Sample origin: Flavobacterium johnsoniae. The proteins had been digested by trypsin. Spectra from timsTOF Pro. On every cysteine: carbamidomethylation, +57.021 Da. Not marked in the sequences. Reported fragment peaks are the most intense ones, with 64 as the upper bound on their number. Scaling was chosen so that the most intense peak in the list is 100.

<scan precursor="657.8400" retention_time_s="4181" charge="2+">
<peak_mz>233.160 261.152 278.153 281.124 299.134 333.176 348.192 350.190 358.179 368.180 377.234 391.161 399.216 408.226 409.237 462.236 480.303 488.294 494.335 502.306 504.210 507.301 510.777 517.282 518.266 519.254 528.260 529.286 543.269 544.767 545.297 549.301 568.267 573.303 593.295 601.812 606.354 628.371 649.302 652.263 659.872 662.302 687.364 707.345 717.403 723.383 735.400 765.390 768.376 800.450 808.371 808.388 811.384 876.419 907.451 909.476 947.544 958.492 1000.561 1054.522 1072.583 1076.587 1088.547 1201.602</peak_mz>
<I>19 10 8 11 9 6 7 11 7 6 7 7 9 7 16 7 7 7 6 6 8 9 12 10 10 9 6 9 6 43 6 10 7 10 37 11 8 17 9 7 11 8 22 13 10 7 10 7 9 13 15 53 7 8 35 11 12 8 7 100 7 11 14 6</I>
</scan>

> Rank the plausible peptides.
LFFVTNPYADK
Probability: 0.99
Other contenders: none

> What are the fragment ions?
y3 = 333.176, y5 = 593.295, y6 = 707.345, y7 = 808.388, y8 = 907.451, y9 = 1054.522, y10 = 1201.602, b3 = 408.226, b4 = 507.301, y9-NH3^2 = 519.254, a2 = 233.160, internal-FVT = 348.192, internal-FVTN = 462.236

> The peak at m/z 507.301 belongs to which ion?
Peak at m/z 507.301, assigned b4: the first 4 residues (LFFV), charge 1+.

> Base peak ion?
That's y9 at m/z 1054.522, in other words the last 9 residues (FVTNPYADK), charge 1+.

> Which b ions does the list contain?
b3 and b4.